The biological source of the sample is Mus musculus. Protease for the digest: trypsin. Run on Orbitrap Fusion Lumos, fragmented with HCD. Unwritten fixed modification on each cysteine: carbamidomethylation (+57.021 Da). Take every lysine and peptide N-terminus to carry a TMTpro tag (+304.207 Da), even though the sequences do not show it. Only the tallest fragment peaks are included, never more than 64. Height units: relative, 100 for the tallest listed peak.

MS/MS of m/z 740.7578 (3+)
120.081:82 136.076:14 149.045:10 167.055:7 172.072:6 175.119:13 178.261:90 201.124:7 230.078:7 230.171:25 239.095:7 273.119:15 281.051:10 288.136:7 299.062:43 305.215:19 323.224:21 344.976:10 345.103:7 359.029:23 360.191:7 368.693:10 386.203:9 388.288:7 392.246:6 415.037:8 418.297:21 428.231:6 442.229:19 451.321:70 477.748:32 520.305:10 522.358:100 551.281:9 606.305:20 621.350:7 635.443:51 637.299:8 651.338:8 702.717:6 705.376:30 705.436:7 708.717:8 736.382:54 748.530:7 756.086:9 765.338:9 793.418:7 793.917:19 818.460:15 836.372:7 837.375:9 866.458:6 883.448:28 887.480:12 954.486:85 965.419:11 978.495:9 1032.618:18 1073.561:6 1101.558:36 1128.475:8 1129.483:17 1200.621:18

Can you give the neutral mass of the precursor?
That works out to 2219.252 Da: (m/z − 1.00728) × 3.

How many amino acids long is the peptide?
Its length is 15 residues.

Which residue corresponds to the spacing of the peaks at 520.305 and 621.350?
The match is threonine (T): gap 101.045, residue mass 101.048.

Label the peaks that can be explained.
120.08: F immonium, 172.07: internal-GN, 201.12: internal-VT, 273.12: internal-TGN, 305.22: intact tag, 386.20: internal-TGNL, 392.25: b1, 451.32: y1, 520.31: b2, 522.36: y2, 621.35: b3, 635.44: y3, 736.38: b4, 748.53: y4, 883.45: b5, 954.49: b6, 1073.56: a7, 1101.56: b7, 1200.62: b8

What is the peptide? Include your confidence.
SQTDFAFVTGNLIAK
Probability: 0.99

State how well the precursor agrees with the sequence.
+3.1 ppm, based on a calculated m/z of 740.7555.